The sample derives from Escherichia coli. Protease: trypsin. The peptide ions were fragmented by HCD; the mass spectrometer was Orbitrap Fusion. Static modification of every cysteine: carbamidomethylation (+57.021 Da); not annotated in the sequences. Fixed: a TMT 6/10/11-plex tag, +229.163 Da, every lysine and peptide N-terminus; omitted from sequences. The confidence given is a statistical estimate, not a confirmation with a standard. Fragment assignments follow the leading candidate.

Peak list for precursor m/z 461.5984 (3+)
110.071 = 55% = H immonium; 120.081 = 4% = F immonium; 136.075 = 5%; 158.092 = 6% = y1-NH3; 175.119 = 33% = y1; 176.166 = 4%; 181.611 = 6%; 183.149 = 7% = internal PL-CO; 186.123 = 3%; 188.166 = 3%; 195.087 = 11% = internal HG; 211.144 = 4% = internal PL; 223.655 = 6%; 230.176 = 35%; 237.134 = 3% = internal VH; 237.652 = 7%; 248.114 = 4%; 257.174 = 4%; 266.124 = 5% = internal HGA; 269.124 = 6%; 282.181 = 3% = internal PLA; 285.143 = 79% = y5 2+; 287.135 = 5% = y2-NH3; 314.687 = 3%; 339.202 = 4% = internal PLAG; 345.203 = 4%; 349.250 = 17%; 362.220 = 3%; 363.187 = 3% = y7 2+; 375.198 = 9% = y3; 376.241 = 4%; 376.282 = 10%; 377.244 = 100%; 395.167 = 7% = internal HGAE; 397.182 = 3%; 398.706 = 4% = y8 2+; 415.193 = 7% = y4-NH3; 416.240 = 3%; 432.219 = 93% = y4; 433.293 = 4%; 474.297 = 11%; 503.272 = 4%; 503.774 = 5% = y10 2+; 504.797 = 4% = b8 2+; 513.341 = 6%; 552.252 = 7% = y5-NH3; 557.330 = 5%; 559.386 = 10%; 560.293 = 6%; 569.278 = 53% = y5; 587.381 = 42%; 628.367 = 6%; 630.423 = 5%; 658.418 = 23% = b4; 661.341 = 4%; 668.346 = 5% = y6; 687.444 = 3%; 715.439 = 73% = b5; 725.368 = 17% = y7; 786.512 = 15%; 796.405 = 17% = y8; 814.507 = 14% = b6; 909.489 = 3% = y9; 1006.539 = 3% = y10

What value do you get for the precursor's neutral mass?
The calculation (m/z − 1.00728) × 3 returns 1381.773 Da.

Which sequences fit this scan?
FPLAGVHGAER
Probability: 99%

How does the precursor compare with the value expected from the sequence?
Theoretical m/z 461.5963; mass error +4.7 ppm.

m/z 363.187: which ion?
Peak at m/z 363.187, assigned y7 2+: the last 7 residues (GVHGAER), charge 2+.